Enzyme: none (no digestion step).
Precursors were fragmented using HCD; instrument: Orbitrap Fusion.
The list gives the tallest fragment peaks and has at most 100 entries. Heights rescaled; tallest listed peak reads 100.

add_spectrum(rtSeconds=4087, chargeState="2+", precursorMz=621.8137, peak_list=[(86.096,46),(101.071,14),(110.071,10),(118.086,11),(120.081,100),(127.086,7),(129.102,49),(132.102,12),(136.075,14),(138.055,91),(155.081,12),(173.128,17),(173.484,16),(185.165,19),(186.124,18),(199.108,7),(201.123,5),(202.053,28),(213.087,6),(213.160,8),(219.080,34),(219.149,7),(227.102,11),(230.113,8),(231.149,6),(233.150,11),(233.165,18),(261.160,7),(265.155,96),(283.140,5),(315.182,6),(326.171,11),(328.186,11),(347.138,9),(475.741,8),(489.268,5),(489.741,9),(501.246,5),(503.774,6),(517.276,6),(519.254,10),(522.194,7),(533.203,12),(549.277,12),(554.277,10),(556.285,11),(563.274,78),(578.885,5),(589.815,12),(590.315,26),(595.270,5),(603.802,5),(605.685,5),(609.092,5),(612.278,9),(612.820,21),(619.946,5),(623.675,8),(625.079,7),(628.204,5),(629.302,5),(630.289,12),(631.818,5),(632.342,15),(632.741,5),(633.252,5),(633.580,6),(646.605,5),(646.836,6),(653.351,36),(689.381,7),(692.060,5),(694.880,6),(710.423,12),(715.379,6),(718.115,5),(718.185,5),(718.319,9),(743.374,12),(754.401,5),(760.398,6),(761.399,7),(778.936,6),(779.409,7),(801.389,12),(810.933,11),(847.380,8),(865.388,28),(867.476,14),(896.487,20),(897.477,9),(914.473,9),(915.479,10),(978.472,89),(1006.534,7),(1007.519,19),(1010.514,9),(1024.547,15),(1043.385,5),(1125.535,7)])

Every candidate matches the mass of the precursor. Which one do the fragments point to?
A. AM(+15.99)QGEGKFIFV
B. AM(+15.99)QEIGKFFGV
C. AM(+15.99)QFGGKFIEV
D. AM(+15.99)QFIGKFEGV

AM(+15.99)QGEGKFIFV, labeled A.

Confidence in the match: 0.99
Fragment annotation: 120.081 imm(F), 265.155 y2, 978.472 b9, 563.274 b10²⁺, 86.096 imm(L/I), 219.080 b2, 865.388 b8, 896.487 y8, 1007.519 y9-NH3, 233.165 int FI-CO, 186.124 int GK, 1024.547 y9, 101.071 imm(Q), 533.203 b5, 801.389 b8-CH4SO, 155.081 b2-CH4SO, 589.815 precursor-CH4SO²⁺, 710.423 y6, 118.086 y1, 718.319 b7, 914.473 b9-CH4SO, 489.741 b9²⁺, 347.138 b3, 847.380 b8-H2O, 1125.535 b10, 261.160 int FI, 1006.534 y9-H2O, 503.774 y9-H2O²⁺, 283.140 b3-CH4SO
Likely co-fragmented peptide: VLDPEVTQQTI/2 at m/z 621.83, with 132.102 y1, 213.160 b2, 233.150 y2, 328.186 b3, 489.268 y4, 590.315 y5, 653.351 b6, 689.381 y6, 754.401 b7, 915.479 y8, 1010.514 b9